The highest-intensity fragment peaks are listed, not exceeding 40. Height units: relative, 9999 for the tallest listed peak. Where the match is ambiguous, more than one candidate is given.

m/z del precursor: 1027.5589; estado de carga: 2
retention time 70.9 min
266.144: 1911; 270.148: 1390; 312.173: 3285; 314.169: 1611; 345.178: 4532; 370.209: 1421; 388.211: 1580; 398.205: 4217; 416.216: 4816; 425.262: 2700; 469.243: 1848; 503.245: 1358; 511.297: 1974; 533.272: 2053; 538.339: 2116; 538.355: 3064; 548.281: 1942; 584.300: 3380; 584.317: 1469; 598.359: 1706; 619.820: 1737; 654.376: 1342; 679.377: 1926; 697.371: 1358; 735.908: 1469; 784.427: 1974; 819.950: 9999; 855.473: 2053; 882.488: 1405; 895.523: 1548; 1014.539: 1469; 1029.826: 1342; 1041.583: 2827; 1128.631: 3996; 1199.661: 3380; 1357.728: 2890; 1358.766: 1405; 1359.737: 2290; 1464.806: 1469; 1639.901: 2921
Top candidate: SSLGAPAISAASFLQDLIHR, 0.99
Molecular formula: C91H148N26O28 | Calculated monoisotopic mass: 2053.0956 Da | Error: +3.7 ppm | Intensity explained: 59% | Bonds covered: 11 of 19 | Source protein: Metal cation symporter ZIP14 (SLC39A14, Q15043) | Position in protein: 31-50 | Protein's organism: Homo sapiens | Measured neutral mass: 2053.103 Da | Specificity: one end was not made by the enzyme | Order not shown by the fragments: S1-G4, P6-A7, F13-D16, H19-R20
Fragment matches: 312.173 [y2], 425.262 [y3], 538.339 [y4], 1041.583 [y8], 1128.631 [y9], 1199.661 [y10], 1357.728 [y12], 679.377 [y12++], 735.908 [y13++], 819.950 [y15++], 345.178 [b4], 416.216 [b5], 584.300 [b7], 784.427 [b9], 855.473 [b10], 270.148 [b3-H2O], 398.205 [b5-H2O]

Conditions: Derived from Homo sapiens. Sample details: strain: FreeStyle 293-F; material: cells; treatment: glucagon (1-29); dose: 1 µM; time: 10 min. The digest was prepared with trypsin.